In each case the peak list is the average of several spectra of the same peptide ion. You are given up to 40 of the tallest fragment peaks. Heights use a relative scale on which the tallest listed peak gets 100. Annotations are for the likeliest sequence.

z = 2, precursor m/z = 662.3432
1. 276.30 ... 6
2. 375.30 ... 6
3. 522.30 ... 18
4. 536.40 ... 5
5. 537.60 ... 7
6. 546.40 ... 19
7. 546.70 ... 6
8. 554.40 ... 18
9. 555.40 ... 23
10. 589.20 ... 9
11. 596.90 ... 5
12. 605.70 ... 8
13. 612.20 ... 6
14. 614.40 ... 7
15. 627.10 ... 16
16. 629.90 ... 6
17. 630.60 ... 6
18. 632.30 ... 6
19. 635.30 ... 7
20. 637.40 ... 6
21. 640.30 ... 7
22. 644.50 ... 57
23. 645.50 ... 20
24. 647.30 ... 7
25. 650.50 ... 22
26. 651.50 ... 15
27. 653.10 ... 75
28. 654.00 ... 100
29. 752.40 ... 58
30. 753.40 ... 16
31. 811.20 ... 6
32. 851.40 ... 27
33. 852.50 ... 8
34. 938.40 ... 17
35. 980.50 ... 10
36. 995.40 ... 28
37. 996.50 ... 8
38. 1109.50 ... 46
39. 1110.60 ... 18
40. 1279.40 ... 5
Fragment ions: 276.30 = y2, 375.30 = y3, 522.30 = y4, 752.40 = y6, 851.40 = y7, 938.40 = y8, 995.40 = y9, 1109.50 = y10, 555.40 = y10^2, 605.70 = y11^2, 546.40 = y10-18^2, 596.90 = y11-18^2, 554.40 = b6-18, 653.10 = precursor-18^2, 753.40 = y6 13C, 852.50 = y7 13C, 996.50 = y9 13C, 1110.60 = y10 13C
Sequence: LTNGSVTEFVEK
Assignment confidence: 0.99
Mods: none | Matched intensity: 55% | Bonds covered: 9 of 11 | Species: Schizosaccharomyces pombe | Order not shown by the fragments: T7-E8, E11-K12

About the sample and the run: The sample material stems from Schizosaccharomyces pombe. Peptide fragmentation: CID. Low-resolution MS/MS; allow 0.5 m/z on fragment masses.